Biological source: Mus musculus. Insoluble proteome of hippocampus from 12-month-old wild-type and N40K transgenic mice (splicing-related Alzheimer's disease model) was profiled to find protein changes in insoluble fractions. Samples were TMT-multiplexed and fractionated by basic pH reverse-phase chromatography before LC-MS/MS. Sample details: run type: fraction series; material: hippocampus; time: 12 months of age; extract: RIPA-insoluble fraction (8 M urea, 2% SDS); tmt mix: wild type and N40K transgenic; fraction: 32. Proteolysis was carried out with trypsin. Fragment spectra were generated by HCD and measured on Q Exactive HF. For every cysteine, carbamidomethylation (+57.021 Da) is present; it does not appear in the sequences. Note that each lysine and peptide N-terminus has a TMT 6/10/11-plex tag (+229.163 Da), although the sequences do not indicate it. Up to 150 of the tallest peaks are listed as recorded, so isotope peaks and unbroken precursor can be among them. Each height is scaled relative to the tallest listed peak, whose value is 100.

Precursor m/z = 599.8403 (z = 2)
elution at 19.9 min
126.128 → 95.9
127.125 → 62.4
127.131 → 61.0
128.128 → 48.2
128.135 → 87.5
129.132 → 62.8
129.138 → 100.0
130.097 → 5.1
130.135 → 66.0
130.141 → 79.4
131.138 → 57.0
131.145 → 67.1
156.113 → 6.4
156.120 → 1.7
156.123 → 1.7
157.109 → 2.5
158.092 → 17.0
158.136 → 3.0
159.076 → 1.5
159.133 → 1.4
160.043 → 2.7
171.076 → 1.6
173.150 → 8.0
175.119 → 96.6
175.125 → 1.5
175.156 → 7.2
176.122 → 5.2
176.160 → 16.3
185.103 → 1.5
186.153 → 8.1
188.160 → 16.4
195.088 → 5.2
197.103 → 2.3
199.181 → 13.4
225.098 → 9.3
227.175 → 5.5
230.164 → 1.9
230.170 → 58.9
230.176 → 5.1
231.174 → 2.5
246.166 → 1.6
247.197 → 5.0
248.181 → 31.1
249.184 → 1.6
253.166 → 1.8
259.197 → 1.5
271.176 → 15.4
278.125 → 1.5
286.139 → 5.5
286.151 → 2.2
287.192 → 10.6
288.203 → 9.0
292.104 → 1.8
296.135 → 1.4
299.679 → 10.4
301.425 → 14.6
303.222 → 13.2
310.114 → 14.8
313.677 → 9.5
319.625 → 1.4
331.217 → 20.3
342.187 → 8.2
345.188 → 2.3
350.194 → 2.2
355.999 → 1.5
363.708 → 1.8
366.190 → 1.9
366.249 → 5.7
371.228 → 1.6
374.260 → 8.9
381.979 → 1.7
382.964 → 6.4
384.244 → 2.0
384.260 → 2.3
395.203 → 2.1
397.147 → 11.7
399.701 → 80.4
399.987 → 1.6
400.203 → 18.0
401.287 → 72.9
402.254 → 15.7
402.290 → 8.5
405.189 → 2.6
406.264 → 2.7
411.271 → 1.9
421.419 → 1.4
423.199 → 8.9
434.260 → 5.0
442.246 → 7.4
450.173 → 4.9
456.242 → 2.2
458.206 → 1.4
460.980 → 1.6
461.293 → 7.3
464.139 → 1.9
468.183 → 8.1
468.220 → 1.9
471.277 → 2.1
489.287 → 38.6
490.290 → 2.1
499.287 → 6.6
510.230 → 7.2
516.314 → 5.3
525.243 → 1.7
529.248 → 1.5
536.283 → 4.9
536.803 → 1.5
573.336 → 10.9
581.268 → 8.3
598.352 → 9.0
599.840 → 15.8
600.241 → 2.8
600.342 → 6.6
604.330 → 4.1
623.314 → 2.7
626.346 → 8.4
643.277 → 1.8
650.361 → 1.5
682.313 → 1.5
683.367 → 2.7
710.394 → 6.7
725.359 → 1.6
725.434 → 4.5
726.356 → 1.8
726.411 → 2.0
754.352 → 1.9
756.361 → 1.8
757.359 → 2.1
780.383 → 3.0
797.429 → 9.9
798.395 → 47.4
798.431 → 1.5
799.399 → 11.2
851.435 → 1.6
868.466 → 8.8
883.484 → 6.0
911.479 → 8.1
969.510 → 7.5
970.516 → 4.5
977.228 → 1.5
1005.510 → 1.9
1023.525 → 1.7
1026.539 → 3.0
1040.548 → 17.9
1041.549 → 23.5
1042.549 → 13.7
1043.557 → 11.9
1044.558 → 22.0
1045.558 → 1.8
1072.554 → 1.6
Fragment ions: 175.119 [y1]; 288.203 [y2]; 401.287 [y3]; 516.314 [y4]; 573.336 [y5]; 710.394 [y6]; 797.429 [y7]; 868.466 [y8]; 331.217 [b1]; 402.254 [b2]; 489.287 [b3]; 626.346 [b4]; 313.677 [b4++]; 683.367 [b5]; 342.187 [b5++]; 798.395 [b6]; 399.701 [b6++]; 911.479 [b7]; 456.242 [b7++]; 157.109 [y1-H2O]; 158.092 [y1-NH3]; 271.176 [y2-NH3]; 384.260 [y3-NH3]; 499.287 [y4-NH3]; 851.435 [y8-NH3]; 384.244 [b2-H2O]; 471.277 [b3-H2O]; 780.383 [b6-H2O]; 303.222 [a1]; 374.260 [a2]; 461.293 [a3]; 598.352 [a4]; 883.484 [a7]; 599.840 [p++]; 159.076 [internal-AS]; 195.088 [internal-HG]; 197.103 [internal-SH-CO]; 199.181 [internal-LI-CO]; 225.098 [internal-SH]; 227.175 [internal-LI]; 278.125 [internal-ASH-H2O]; 286.139 [internal-GDL]; 296.135 [internal-ASH]; 310.114 [internal-HGD]; 397.147 [internal-SHGD]; 423.199 [internal-HGDL]; 230.170 [whole tag]; 126.128 [tag reporter]; 127.125 [tag reporter]; 127.131 [tag reporter]; 128.128 [tag reporter]; 128.135 [tag reporter]; 129.132 [tag reporter]; 129.138 [tag reporter]; 130.135 [tag reporter]; 130.141 [tag reporter]; 131.138 [tag reporter]; 131.145 [tag reporter]; 176.122 [y1 isotope]; 231.174 [whole tag isotope]; 400.203 [b6++ isotope]; 402.290 [y3 isotope]; 490.290 [b3 isotope]; 600.342 [p++ isotope]; 798.431 [y7 isotope]; 799.399 [b6 isotope]
Interpretation: TASHGDLIR
Assignment confidence: 0.99
PTMs: only the fixed ones
Elemental formula: C48[13C]4H88N15[15N]O16
Precursor mass error: -0.7 ppm
Share of listed intensity explained: 79%
Bonds covered: 8 of 8
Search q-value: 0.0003
From protein: Seizure 6-like protein 2 (Sez6l2, Q4V9Z5)
Position in protein: 656-664
Protein's organism: Mus musculus